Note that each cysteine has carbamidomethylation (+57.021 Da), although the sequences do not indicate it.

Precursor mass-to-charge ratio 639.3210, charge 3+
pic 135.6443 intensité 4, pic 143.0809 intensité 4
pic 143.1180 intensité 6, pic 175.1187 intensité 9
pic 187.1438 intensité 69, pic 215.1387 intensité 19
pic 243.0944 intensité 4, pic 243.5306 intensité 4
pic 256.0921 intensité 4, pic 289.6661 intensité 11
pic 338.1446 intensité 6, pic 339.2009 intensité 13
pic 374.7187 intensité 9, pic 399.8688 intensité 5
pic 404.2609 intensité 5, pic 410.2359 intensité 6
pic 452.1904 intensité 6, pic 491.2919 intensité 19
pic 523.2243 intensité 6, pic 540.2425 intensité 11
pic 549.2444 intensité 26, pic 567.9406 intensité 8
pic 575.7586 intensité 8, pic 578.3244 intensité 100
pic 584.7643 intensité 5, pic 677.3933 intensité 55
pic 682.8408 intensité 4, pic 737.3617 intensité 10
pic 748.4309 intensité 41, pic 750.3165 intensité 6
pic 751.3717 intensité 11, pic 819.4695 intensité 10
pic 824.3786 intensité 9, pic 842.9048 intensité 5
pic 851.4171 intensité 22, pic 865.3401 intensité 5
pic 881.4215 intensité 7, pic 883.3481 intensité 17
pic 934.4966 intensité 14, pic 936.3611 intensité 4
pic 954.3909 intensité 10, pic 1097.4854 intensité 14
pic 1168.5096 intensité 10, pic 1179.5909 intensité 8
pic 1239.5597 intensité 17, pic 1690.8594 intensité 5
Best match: TIAEHNASGTDAAVSSTKR [very high, 99%]
Mods: none | Share of listed intensity explained: 87% | Cleavages seen: 13 of 18 | Residues whose order the peaks leave open: T1-I2, A3-E4, N6-A7, G9-T10, T17-K18
Identified fragments:
* 175.1187 = y1
* 404.2609 = y3
* 491.2919 = y4
* 578.3244 = y5
* 289.6661 = y5 2+
* 677.3933 = y6
* 339.2009 = y6 2+
* 748.4309 = y7
* 374.7187 = y7 2+
* 819.4695 = y8
* 410.2359 = y8 2+
* 934.4966 = y9
* 1179.5909 = y12
* 682.8408 = y14 2+
* 751.3717 = y15 2+
* 851.4171 = y17 2+
* 567.9406 = y17 3+
* 215.1387 = b2
* 737.3617 = b7
* 824.3786 = b8
* 1097.4854 = b11
* 549.2444 = b11 2+
* 1168.5096 = b12
* 584.7643 = b12 2+
* 1239.5597 = b13
* 842.9048 = y17-NH3 2+
* 540.2425 = b11-H2O 2+
* 575.7586 = b12-H2O 2+
* 187.1438 = a2
* 143.0809 = int AA
* 338.1446 = int AEH
* 452.1904 = int AEHN

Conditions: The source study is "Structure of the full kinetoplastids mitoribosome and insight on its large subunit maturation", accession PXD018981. The study covers Leishmania tarentolae and Trypanosoma cruzi cruzi. Digestion protease: trypsin. Spectra from Q Exactive.